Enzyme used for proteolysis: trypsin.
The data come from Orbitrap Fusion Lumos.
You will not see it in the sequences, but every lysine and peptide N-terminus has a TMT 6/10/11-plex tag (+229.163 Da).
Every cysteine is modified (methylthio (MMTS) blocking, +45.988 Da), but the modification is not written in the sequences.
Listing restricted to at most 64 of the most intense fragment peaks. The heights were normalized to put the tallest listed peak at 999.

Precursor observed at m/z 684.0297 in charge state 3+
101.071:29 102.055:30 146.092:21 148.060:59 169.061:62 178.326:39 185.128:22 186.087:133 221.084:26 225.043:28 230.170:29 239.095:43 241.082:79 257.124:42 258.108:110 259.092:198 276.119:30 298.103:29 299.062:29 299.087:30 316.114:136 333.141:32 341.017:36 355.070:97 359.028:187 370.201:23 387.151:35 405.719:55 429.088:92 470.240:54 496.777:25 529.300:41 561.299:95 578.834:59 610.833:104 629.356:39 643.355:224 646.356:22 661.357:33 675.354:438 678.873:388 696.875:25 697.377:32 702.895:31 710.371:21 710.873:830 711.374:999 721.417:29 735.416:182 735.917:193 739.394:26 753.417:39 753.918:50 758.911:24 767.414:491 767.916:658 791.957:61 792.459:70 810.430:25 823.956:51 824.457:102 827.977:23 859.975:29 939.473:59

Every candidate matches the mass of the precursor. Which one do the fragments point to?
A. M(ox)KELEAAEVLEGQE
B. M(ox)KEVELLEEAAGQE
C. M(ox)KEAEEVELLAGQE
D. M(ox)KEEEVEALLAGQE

Result: D, M(ox)KEEEVEALLAGQE.

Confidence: confident, 99%
Ion assignments: immonium Q at 101.071, immonium E at 102.055, y1 at 148.060, tag ion at 230.170, internal-AGQ at 257.124, y2-H2O at 258.108, y2-NH3 at 259.092, y2 at 276.119, y3-NH3 at 316.114, y3 at 333.141, y4-NH3 at 387.151, b4++ at 496.777, b5++ at 561.299, b6++ at 610.833, b7++ at 675.354, b8++ at 710.873, b8++ iso1 at 711.374, b9++ at 767.414, b9++ iso1 at 767.916, b10++ at 823.956